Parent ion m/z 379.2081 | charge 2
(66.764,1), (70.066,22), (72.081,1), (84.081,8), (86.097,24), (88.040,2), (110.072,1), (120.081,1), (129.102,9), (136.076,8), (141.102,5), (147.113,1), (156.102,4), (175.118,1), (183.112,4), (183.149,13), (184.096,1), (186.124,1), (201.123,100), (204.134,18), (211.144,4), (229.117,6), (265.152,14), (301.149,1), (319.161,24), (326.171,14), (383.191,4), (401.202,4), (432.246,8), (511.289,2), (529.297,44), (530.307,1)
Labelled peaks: {"147.113": "y1", "204.134": "y2", "319.161": "y3", "432.246": "y4", "529.297": "y5", "265.152": "y5^2", "229.117": "b2", "326.171": "b3", "129.102": "y1-H2O", "186.124": "y2-H2O", "301.149": "y3-H2O", "511.289": "y5-H2O", "88.040": "a1", "201.123": "a2", "183.149": "internal IP-CO", "211.144": "internal IP", "383.191": "internal PIDG", "70.066": "immonium P", "84.081": "immonium K-NH3", "86.097": "immonium L/I"}
Leading candidate: DIPIDGK (99%)
Mods: none | Bonds covered: 5 of 6 | Measured neutral mass: 756.402 Da | Stretches of unproven order: D1-I2

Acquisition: Proteins were proteolysed with trypsin. Instrument for these spectra: Q Exactive Plus.